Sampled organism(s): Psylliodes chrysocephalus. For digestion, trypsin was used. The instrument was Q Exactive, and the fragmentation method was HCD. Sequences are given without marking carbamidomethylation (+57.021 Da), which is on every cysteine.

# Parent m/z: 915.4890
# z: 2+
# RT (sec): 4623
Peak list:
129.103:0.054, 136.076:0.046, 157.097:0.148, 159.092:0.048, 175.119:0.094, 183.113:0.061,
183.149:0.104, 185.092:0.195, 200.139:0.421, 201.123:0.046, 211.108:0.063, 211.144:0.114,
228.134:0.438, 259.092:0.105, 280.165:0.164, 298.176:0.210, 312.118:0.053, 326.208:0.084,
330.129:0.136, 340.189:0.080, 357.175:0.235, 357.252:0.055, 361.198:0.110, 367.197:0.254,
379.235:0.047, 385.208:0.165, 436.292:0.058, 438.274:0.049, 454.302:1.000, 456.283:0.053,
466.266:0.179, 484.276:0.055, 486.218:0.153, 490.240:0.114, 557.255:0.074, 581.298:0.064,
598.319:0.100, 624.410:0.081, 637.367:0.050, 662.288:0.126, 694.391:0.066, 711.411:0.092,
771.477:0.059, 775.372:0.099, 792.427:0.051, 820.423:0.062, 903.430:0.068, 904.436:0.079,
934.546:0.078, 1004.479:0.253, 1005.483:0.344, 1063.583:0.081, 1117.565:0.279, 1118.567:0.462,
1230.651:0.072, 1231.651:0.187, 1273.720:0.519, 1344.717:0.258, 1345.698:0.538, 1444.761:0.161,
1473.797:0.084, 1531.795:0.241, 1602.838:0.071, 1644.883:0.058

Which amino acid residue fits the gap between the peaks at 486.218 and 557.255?
The residue matching the gap of 71.037 is alanine (A), residue mass 71.037.

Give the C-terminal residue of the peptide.
Lysine, K.

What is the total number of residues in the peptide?
16 amino acid residues.

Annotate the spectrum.
129.103 -> y1-H2O+, 136.076 -> imm Y, 200.139 -> a2+, 211.108 -> b2-NH3+, 228.134 -> b2+, 312.118 -> internal EEA-H2O, 330.129 -> internal EEA, 340.189 -> internal PIE, 357.175 -> b3+, 357.252 -> y3+, 436.292 -> y4-H2O+, 454.302 -> y4+, 486.218 -> b4+, 557.255 -> b5+, 624.410 -> y6+, 637.367 -> y11++, 771.477 -> y7+, 934.546 -> y8+, 1063.583 -> y9+, 1273.720 -> y11+, 1473.797 -> y13+, 1602.838 -> y14+

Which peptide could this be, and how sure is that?
NLEEAPIEYFGLPPLK
Estimated probability: 99%
Also possible: none

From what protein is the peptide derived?
Pseudouridine-5'-phosphatase (PSYICH_LOCUS3958, A0A9P0G771), residues 217 to 232.

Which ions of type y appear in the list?
y3, y4, y6, y7, y8, y9, y11, y13 and y14.

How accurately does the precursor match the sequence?
theoretical_mz=915.4878; error=+1.3 ppm.

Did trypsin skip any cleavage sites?
There are none.